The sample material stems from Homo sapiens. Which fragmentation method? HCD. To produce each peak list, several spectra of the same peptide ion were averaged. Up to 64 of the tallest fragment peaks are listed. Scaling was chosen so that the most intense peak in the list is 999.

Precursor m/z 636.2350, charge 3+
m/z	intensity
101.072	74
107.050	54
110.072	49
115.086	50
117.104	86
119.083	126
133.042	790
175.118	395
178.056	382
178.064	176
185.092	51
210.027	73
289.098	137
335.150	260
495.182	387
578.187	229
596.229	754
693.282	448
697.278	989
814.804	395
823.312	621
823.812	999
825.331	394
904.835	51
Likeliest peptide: TC[+57.0215]C[+57.0215]RPSC[+57.0215]C[+57.0215]QTTC[+57.0215]C[+57.0215]R (almost certain, 99%)
PTMs: carbamidomethylation on C2, carbamidomethylation on C3, carbamidomethylation on C7, carbamidomethylation on C8, carbamidomethylation on C12 and carbamidomethylation on C13 | Chemical formula: C67H115N27O26S6 | Calculated mass: 1905.6831 Da
Peaks accounted for:
101.072	74	Imm-Q
107.050	54	unknown
110.072	49	unknown
115.086	50	unknown
117.104	86	unknown
119.083	126	unknown
133.042	790	Imm-C(cam)
175.118	395	y1
178.056	382	unknown
178.064	176	unknown
185.092	51	PS internal
210.027	73	unknown
289.098	137	C[+57.0215]Q internal
335.150	260	y2
495.182	387	y3
578.187	229	unknown
596.229	754	y4
693.282	448	unknown
697.278	989	y5
814.804	395	y12-NH3²⁺
823.312	621	y12²⁺
823.812	999	y12²⁺ iso1
825.331	394	y6
904.835	51	unknown